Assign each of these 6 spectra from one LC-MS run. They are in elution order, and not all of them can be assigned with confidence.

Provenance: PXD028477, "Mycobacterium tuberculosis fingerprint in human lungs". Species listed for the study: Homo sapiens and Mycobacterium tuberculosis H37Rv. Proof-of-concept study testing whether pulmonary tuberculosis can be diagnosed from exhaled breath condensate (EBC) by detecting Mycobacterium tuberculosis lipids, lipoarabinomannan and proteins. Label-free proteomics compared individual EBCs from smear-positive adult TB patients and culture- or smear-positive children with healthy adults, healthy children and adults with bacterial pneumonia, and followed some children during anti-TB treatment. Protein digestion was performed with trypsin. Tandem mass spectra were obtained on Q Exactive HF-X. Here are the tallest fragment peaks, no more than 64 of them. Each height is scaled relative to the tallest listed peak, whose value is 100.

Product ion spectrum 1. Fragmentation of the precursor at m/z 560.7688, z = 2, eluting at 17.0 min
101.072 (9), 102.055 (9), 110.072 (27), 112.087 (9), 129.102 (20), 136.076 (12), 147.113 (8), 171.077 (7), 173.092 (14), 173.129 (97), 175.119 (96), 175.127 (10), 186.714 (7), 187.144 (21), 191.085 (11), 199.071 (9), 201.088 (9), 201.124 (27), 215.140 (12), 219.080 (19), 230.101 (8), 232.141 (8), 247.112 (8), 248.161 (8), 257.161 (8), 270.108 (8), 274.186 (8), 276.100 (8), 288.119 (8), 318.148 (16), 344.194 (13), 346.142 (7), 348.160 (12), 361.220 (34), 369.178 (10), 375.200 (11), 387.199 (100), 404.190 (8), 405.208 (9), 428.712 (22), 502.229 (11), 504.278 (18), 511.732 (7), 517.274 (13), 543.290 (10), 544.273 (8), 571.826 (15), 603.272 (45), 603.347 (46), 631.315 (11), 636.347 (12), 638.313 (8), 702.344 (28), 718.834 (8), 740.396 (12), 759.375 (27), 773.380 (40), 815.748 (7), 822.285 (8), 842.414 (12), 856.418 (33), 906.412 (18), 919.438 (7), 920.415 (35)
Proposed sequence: TVM[+15.9949]AVTDPDR - 0.99
PTMs: oxidation on M3
Molecular formula: C45H77N13O18S
Monoisotopic mass: 1119.5230 Da
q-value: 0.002
Taxon: Mycobacterium tuberculosis
Measured neutral mass: 1119.523 Da
Residues the ladder does not order: T1-V2, P8-D9
Ions assigned:
- y1, 175.119
- y3, 387.199
- y4, 502.229
- y5, 603.272
- y6, 702.344
- y7, 773.380
- y8, 920.415
- b2, 201.124
- b3, 348.160
- y8-CH4SO, 856.418
- a2, 173.129
- int M[+15.9949]A-CO, 191.085
- int M[+15.9949]A, 219.080
- int VM[+15.9949], 247.112
- int VM[+15.9949]A, 318.148
- imm(R-NH3), 112.087

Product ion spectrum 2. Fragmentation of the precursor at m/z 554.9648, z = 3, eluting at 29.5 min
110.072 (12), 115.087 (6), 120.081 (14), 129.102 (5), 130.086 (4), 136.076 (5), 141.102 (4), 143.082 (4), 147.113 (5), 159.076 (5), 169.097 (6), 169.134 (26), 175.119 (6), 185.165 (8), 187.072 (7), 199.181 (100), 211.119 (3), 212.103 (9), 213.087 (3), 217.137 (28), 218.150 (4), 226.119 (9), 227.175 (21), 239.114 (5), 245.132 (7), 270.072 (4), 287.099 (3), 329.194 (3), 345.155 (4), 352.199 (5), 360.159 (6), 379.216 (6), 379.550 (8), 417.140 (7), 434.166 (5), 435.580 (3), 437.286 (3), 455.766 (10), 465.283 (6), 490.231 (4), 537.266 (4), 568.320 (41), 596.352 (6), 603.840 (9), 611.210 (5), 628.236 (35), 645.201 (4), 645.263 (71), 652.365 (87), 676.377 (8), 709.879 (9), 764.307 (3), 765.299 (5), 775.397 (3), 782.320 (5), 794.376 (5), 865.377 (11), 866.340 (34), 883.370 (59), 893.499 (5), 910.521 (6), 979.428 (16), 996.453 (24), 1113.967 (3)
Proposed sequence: LMDPAPQPSQLRPGR - 0.99
PTMs: none
Molecular formula: C71H119N23O21S
Monoisotopic mass: 1661.8672 Da
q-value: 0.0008
Taxon: Mycobacterium tuberculosis
Measured neutral mass: 1661.873 Da
Residues the ladder does not order: P6-Q7, P8-R12, P13-G14
Ions assigned:
- y1, 175.119
- y3, 329.194
- y8, 910.521
- y8²⁺, 455.766
- y10²⁺, 568.320
- y11²⁺, 603.840
- y12²⁺, 652.365
- y13²⁺, 709.879
- y14²⁺, 775.397
- b2, 245.132
- b3, 360.159
- y8-NH3, 893.499
- a2, 217.137

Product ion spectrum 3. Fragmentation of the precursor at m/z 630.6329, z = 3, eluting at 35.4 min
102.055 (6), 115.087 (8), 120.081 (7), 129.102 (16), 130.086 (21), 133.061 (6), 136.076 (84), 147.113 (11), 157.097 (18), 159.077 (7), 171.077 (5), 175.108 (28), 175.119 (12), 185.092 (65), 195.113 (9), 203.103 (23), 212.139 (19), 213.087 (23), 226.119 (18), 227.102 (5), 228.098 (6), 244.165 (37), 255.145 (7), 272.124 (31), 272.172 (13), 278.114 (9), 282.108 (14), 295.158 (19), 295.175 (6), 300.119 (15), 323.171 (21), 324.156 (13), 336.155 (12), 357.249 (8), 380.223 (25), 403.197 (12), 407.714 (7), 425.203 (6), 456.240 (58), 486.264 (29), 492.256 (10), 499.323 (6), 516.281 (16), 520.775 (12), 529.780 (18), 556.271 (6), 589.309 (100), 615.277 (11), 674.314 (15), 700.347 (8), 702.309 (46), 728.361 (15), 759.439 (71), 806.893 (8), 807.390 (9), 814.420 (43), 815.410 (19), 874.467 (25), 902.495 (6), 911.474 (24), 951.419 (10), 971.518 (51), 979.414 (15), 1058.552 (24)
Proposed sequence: GGYPPETGGYPPQPGYPR - 0.90
PTMs: none
Molecular formula: C87H120N22O26
Monoisotopic mass: 1888.8744 Da
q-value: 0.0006
Taxon: Mycobacterium tuberculosis
Measured neutral mass: 1888.877 Da
Residues the ladder does not order: G1-Y3, P4-T7, G8-Y10, P12-Q13, G15-Y16
Ions assigned:
- y1, 175.119
- y2, 272.172
- y4, 492.256
- y5, 589.309
- y5²⁺, 295.158
- y7, 814.420
- y7²⁺, 407.714
- y8, 911.474
- y8²⁺, 456.240
- y15²⁺, 806.893
- b3, 278.114
- b7, 702.309
- b10, 979.414
- y2-NH3, 255.145
- y6-NH3, 700.347
- a7, 674.314
- a10, 951.419
- int PPQ, 323.171
- int PPE, 324.156
- int PPET, 425.203
- imm(E), 102.055
- imm(Y), 136.076
- y15²⁺ 13C, 807.390

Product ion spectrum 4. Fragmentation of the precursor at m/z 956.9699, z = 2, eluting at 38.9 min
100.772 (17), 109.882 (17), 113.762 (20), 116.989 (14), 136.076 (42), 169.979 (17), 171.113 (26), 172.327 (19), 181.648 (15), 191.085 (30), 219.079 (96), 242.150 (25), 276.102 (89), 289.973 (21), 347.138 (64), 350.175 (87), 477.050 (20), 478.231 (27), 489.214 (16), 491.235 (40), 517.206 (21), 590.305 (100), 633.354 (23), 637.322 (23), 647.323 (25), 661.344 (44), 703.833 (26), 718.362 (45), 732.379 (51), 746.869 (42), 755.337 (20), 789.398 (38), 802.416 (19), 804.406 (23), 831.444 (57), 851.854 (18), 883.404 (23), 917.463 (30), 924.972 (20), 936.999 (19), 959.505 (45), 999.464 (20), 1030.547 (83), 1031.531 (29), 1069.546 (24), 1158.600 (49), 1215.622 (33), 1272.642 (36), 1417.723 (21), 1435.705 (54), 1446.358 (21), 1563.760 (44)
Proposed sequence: GLAPGGHAAVGAAQGGYGAM[+15.9949]AL - 0.99
PTMs: oxidation on M20
Molecular formula: C82H129N25O26S
Monoisotopic mass: 1911.9261 Da
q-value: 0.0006
Taxon: Mycobacterium tuberculosis
Measured neutral mass: 1911.925 Da
Residues the ladder does not order: G1-L2, P4-H7, G11-A12, M20-L22
Ions assigned:
- y3, 350.175
- y5, 478.231
- y8, 755.337
- y9, 883.404
- b2, 171.113
- b3, 242.150
- b7, 590.305
- b8, 661.344
- b9, 732.379
- b10, 831.444
- b12, 959.505
- b13, 1030.547
- b14, 1158.600
- b15, 1215.622
- b16, 1272.642
- b17, 1435.705
- b17²⁺, 718.362
- b18²⁺, 746.869
- b19, 1563.760
- precursor-CH4SO²⁺, 924.972
- int AM[+15.9949]-CO, 191.085
- int AM[+15.9949], 219.079
- int GAM[+15.9949], 276.102
- int GAM[+15.9949]A, 347.138
- int PGGHAA, 491.235
- imm(Y), 136.076

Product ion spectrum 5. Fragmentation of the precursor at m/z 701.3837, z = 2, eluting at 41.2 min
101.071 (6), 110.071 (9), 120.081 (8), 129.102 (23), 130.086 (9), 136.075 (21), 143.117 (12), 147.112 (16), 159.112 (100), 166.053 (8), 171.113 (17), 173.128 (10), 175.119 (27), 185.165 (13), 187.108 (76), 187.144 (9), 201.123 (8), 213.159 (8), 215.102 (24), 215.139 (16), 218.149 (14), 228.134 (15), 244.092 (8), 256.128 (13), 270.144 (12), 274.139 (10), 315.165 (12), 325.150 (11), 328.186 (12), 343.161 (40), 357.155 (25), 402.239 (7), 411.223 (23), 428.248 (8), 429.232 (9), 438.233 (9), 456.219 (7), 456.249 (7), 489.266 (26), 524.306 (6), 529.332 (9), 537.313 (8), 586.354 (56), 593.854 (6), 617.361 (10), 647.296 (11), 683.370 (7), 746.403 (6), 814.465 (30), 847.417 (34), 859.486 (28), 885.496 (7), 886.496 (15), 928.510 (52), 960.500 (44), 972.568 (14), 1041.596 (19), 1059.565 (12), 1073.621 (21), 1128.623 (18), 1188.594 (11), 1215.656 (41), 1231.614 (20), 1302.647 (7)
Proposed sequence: SVSSLNLDGPTLAK - 0.99
PTMs: none
Molecular formula: C60H104N16O22
Monoisotopic mass: 1400.7511 Da
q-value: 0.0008
Taxon: Mycobacterium tuberculosis
Measured neutral mass: 1400.753 Da
Residues the ladder does not order: S1-V2, L7-D8, P10-L12
Ions assigned:
- y1, 147.112
- y2, 218.149
- y5, 529.332
- y6, 586.354
- y8, 814.465
- y9, 928.510
- y10, 1041.596
- y11, 1128.623
- y12, 1215.656
- b2, 187.108
- b3, 274.139
- y1-H2O, 129.102
- y1-NH3, 130.086
- y2-NH3, 201.123
- b3-H2O, 256.128
- b4-H2O, 343.161
- b5-H2O, 456.249
- b7-H2O, 683.370
- a2, 159.112
- int TL-CO, 187.144
- int TL, 215.139
- int LN, 228.134
- int SLN, 315.165
- int SLNL, 428.248

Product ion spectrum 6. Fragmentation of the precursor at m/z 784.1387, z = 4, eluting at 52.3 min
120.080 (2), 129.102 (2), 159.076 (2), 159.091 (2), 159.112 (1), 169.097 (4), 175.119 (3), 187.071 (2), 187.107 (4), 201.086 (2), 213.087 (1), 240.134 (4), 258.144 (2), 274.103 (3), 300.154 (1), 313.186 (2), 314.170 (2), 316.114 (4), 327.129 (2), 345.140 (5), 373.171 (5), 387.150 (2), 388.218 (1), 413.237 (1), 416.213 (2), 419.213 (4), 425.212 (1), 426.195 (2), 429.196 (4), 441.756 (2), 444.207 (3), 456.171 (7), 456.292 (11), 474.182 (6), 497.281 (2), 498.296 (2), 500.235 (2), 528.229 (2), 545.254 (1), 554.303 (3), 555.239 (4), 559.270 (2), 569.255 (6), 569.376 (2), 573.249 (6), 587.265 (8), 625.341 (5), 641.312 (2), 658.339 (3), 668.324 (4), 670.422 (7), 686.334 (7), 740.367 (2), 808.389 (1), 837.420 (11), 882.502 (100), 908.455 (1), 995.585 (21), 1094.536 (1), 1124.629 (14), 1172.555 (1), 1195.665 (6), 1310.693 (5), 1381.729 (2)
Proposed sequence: FSDPSKPN[+0.9840]GQIWTGVIGSPAANAPDAGPPQR - 0.70
Measured neutral mass: 3132.526 Da
Ions assigned:
- y1, 175.119
- y4, 497.281
- y5, 554.303
- y6, 625.341
- y7, 740.367
- y8, 837.420
- y8²⁺, 419.213
- y9, 908.455
- b11, 1172.555
- b15²⁺, 808.389
- imm(F), 120.080
- imm(W), 159.091